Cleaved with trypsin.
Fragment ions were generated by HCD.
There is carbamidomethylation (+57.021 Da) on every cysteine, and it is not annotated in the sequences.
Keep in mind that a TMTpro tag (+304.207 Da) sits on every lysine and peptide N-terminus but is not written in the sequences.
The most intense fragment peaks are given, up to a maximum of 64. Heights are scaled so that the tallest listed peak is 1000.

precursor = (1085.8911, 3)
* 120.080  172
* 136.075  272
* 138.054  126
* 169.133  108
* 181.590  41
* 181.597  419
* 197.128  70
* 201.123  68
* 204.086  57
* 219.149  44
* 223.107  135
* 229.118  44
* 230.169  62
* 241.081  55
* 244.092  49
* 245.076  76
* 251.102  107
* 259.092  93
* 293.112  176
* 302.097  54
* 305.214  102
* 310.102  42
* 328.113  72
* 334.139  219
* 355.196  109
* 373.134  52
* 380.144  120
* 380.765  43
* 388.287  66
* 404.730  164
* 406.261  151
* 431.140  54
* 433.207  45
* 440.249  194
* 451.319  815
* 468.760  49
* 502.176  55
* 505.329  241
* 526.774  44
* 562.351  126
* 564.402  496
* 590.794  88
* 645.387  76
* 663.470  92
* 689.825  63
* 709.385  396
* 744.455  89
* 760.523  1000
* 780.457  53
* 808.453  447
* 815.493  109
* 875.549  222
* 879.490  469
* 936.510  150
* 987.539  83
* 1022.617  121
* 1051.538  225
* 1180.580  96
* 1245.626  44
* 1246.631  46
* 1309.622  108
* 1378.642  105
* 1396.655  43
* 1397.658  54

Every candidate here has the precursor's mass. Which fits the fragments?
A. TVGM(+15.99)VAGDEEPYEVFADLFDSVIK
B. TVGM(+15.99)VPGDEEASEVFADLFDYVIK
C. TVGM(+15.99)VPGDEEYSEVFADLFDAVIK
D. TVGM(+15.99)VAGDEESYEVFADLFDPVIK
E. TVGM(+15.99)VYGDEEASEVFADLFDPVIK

D
Matched b and y ions by option: 13 for A, 8 for B, 9 for C, 18 for D and 12 for E.

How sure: 99%
Fragment matches:
mz,ion
120.080,imm F
136.075,imm Y
169.133,int. PV-CO
197.128,int. PV
201.123,int. EV-CO
223.107,int. SY-CO
229.118,int. EV
241.081,int. EE-H2O
244.092,int. AGD
245.076,int. DE
251.102,int. SY
259.092,int. EE
293.112,int. YE
302.097,int. GDE
305.214,whole tag
334.139,int. FAD
373.134,int. AGDE
380.144,int. ESY
380.765,y4^2+
406.261,b1
431.140,int. GDEE
433.207,int. VFAD
451.319,y1
505.329,b2
562.351,b3
564.402,y2
645.387,b4-CH4SO
663.470,y3
709.385,b4
744.455,b5-CH4SO
760.523,y4
780.457,a5
808.453,b5
815.493,b6-CH4SO
875.549,y5
879.490,b6
936.510,b7
987.539,b8-CH4SO
1022.617,y6
1051.538,b8
1180.580,b9
1245.626,b10-CH4SO
1246.631,b10-CH4SO M+1
1309.622,b10
1378.642,b11-H2O
1396.655,b11
1397.658,b11 M+1